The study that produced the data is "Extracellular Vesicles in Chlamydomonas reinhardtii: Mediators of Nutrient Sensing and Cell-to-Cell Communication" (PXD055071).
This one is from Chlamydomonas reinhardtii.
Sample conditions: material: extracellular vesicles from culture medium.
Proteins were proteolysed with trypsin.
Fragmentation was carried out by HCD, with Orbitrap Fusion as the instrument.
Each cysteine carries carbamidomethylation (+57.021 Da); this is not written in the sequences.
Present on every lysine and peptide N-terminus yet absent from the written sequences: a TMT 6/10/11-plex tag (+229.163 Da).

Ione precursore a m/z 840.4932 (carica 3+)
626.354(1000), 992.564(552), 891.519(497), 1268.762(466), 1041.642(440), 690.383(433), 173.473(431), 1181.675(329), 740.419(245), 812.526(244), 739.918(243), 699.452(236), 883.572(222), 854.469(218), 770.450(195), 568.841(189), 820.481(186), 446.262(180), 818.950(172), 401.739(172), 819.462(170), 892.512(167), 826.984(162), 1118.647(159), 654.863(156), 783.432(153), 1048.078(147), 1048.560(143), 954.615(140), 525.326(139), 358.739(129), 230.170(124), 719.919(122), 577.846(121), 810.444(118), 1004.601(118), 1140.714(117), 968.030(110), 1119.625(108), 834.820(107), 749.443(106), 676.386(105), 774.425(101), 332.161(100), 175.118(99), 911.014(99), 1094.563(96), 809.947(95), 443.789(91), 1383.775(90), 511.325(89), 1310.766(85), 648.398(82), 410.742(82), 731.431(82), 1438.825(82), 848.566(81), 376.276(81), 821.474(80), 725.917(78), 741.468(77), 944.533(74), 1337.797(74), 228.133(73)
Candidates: {"KEIGYSN(+0.98)GAVSAALGGLLLAR": "almost certain, 99%"}
Modified residues: deamidation on N7
Formula: C107[13C]8H193N27[15N]2O33
Bonds covered: 14 of 20
Protein: Uncharacterized protein (CHLRE_07g349200v5, A0A2K3DL49)
Interpreted peaks: 626.354 is b7^2; 1268.762 is y14; 1041.642 is y11; 690.383 is b9^2; 740.419 is b10^2 isotope; 812.526 is y8; 739.918 is b10^2; 699.452 is y7; 883.572 is y9; 854.469 is b13^2; 568.841 is b6^2; 818.950 is b12^2; 1118.647 is b6-H2O; 654.863 is b8^2; 783.432 is b11^2; 954.615 is y10; 525.326 is b5^2; 358.739 is b2^2; 230.170 is intact tag; 810.444 is b12-NH3^2; 1140.714 is y12; 968.030 is b16^2; 834.820 is prec-NH3^3; 774.425 is b11-H2O^2; 175.118 is y1; 911.014 is b14^2; 809.947 is b12-H2O^2; 443.789 is b4^2; 1383.775 is y15; 228.133 is internal GAV